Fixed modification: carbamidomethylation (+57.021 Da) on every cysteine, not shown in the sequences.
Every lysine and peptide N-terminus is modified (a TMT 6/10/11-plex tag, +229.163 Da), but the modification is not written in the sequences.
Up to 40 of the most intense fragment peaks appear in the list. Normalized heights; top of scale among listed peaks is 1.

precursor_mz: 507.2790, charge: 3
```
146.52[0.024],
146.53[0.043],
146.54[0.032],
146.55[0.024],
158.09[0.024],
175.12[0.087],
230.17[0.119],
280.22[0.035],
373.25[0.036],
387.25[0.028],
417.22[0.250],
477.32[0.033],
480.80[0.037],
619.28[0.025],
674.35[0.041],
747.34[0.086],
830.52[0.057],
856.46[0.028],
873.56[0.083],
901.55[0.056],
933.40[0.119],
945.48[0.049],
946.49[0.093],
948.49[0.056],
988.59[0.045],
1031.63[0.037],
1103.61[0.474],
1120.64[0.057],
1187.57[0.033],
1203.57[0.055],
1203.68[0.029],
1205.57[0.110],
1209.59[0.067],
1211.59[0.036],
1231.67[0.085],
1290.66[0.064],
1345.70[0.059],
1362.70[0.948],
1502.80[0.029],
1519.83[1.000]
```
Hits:
1. KGEGASN(deam)QNR	almost certain, 98%
Molecular formula: C56[13C]8H108N18[15N]2O22
Calculated monoisotopic mass: 1518.8156 Da
Share of listed intensity explained: 57%
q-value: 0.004
Source protein: Ribosome-binding protein 1 (Rrbp1, Q99PL5)
Precursor neutral mass: 1518.815 Da
Stretches of unproven order: G2-E3
Peaks accounted for:
```
146.52[0.024] ?,
146.53[0.043] ?,
146.54[0.032] ?,
146.55[0.024] ?,
158.09[0.024] y1-NH3,
175.12[0.087] y1,
230.17[0.119] tag ion,
280.22[0.035] ?,
373.25[0.036] ?,
387.25[0.028] b3^2+,
417.22[0.250] y3,
477.32[0.033] ?,
480.80[0.037] ?,
619.28[0.025] y5,
674.35[0.041] ?,
747.34[0.086] y7,
830.52[0.057] b4,
856.46[0.028] ?,
873.56[0.083] a5,
901.55[0.056] b5,
933.40[0.119] y9,
945.48[0.049] ?,
946.49[0.093] ?,
948.49[0.056] ?,
988.59[0.045] b6,
1031.63[0.037] ?,
1103.61[0.474] b7,
1120.64[0.057] ?,
1187.57[0.033] ?,
1203.57[0.055] ?,
1203.68[0.029] a8,
1205.57[0.110] ?,
1209.59[0.067] ?,
1211.59[0.036] ?,
1231.67[0.085] b8,
1290.66[0.064] ?,
1345.70[0.059] b9,
1362.70[0.948] ?,
1502.80[0.029] ?,
1519.83[1.000] precursor
```

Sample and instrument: The sample was taken from Mus musculus. This study develops SICyLIA-TMT, which labels reduced and reversibly oxidized cysteines with light and heavy iodoacetamide and multiplexes samples with TMT, to quantify cysteine oxidation and protein levels together. This part measures liver tissue from leptin-deficient obese ob/ob mice and lean wild-type mice without a carrier channel, with all samples mixed in one TMT set. The proteins underwent trypsin digestion. Analysis was carried out on Orbitrap Fusion Lumos. Peaks come from MaxQuant's processed lists, in which most multiply charged fragments are given as 1+.